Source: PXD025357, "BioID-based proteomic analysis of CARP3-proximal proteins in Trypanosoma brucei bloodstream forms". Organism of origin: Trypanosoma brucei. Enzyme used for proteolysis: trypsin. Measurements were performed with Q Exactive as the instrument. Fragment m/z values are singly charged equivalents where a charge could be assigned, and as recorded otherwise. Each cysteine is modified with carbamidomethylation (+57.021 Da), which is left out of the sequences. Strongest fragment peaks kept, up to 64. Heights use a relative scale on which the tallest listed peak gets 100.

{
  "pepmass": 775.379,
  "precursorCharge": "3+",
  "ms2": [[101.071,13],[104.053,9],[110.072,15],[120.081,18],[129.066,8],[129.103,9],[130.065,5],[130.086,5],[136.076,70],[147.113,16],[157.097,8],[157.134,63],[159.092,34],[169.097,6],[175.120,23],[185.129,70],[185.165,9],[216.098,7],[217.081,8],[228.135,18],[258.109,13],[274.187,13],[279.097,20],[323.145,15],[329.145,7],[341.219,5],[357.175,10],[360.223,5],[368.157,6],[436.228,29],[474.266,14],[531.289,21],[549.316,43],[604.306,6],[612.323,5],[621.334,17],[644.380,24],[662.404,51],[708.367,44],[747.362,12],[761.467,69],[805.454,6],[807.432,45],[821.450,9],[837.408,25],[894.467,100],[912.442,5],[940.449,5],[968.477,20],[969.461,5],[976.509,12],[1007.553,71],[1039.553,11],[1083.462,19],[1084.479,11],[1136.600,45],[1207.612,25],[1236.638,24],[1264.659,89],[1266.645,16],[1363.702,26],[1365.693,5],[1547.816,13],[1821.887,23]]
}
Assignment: GAHGIIIVYDTTDMESFNNVK
ID confidence: 0.99
Mods: none
Formula: C102H158N26O34S
Monoisotopic mass: 2323.1154 Da
Protein match: Small GTP-binding protein Rab1, putative (Tb08.12O16.530, D6XMQ7)
Position in protein: 80-100
Measured neutral mass: 2323.115 Da
Residues the ladder does not order: G1-A2, H3-G4, Y9-D10, D13-M14, N19-V20
Marked peaks: 101.07 a2; 104.05 imm(M); 110.07 imm(H); 120.08 imm(F); 129.07 b2; 129.10 y1-H2O; 130.09 y1-NH3; 136.08 imm(Y); 147.11 y1; 323.15 b4; 360.22 y3; 436.23 b5; 474.27 y4; 549.32 b6; 604.31 y5-NH3; 612.32 b12-H2O(2+); 621.33 y5; 644.38 b7-H2O; 662.40 b7; 708.37 y6; 761.47 b8; 837.41 y7; 1039.55 b10; 1083.46 y9